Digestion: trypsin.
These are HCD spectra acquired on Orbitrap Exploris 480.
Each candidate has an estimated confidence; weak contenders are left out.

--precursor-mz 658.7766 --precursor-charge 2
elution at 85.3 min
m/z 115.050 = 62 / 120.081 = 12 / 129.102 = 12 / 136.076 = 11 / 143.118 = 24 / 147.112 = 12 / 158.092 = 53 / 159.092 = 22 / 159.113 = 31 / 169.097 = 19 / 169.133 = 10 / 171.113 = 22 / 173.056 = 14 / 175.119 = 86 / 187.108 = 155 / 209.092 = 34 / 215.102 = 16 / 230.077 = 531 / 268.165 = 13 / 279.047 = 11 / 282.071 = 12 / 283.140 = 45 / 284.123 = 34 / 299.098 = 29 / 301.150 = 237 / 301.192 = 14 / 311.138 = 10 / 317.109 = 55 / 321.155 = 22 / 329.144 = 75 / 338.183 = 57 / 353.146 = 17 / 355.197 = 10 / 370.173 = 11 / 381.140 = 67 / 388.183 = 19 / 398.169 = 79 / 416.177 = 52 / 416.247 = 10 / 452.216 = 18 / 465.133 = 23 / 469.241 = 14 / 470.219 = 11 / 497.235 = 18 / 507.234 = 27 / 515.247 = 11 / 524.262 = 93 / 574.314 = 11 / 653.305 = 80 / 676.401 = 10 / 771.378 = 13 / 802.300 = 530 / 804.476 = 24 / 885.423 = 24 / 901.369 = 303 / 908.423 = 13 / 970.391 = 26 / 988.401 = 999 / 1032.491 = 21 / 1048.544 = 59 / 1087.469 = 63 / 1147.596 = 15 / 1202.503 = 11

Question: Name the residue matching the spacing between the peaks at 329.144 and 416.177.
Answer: The observed gap, 87.033, agrees with the residue mass of serine (S), 87.032.

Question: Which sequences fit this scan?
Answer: {"GGDVSVC[Methylthio]EWYR": 0.99}

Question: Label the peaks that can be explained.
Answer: b(2) = 115.050 | imm Y = 136.076 | y(1)-NH3 = 158.092 | imm W = 159.092 | int(VS-CO) = 159.113 | int(VS-H2O) = 169.097 | int(GD) = 173.056 | y(1) = 175.119 | int(VS) = 187.108 | int(DV) = 215.102 | b(3) = 230.077 | int(C[Methylthio]E) = 279.047 | a(4) = 301.150 | b(4)-H2O = 311.138 | y(2)-NH3 = 321.155 | b(4) = 329.144 | y(2) = 338.183 | a(5) = 388.183 | b(5)-H2O = 398.169 | b(5) = 416.177 | b(6)-H2O = 497.235 | y(3)-NH3 = 507.234 | b(6) = 515.247 | y(3) = 524.262 | y(4) = 653.305 | y(5) = 802.300 | y(6) = 901.369 | y(7)-H2O = 970.391 | y(7) = 988.401 | y(8) = 1087.469 | y(9) = 1202.503

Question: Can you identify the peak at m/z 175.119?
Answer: m/z 175.119: y(1), the last residue (R), charge 1+.

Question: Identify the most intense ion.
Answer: That peak, m/z 988.401, is y(7): the last 7 residues (SVCEWYR), charge 1+.